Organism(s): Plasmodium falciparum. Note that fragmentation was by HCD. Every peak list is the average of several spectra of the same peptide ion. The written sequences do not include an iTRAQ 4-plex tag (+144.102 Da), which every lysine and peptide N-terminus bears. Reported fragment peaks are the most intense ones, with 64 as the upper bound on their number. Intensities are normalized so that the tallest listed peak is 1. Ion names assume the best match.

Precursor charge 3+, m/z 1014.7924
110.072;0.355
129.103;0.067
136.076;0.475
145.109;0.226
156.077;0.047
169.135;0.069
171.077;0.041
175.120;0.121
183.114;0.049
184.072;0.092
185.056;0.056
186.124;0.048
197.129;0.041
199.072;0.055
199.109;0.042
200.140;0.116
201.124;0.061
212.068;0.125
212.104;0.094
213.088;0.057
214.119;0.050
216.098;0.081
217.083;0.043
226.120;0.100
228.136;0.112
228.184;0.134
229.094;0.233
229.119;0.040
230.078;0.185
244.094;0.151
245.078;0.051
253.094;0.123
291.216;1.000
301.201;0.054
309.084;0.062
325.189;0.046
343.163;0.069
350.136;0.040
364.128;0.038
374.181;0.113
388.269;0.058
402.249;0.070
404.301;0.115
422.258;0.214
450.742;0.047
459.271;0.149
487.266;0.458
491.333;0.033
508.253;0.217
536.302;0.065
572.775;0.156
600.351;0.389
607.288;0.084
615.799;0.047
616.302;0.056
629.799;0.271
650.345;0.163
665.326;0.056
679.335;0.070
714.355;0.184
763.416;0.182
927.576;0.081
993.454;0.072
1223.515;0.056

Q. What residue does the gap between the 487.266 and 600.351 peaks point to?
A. A difference of 113.085 is observed; it matches leucine or isoleucine (L/I), residue mass 113.084.

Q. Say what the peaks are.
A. y1 (291.216) | immonium Y (136.076) | b3 (487.266) | b4 (600.351) | immonium H (110.072) | b9++ (629.799) | int NN (229.094) | tag ion (145.109) | b7++ (508.253) | y2 (422.258) | int DN (230.078) | b5 (763.416) | y4 (650.345) | b8++ (572.775) | int EN (244.094) | a3 (459.271) | int HD (253.094) | int NL-CO (200.140) | b2 (374.181) | int NL (228.136) | int EN-CO (216.098) | y7 (993.454) | b10++ (679.335) | int ENV (343.163) | y3 (536.302) | int DI-CO (201.124) | y9 (1223.515) | int DE (245.078) | int NV (214.119) | int NV-CO (186.124) | b6++ (450.742) | int DE-CO (217.083) | int DI (229.119) | int SFD (350.136)

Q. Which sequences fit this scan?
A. DNLIYHDENVSFDIDDNNDNNMK 0.99

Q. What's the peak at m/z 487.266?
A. m/z 487.266 represents b3, namely the first 3 residues (DNL), charge 1+.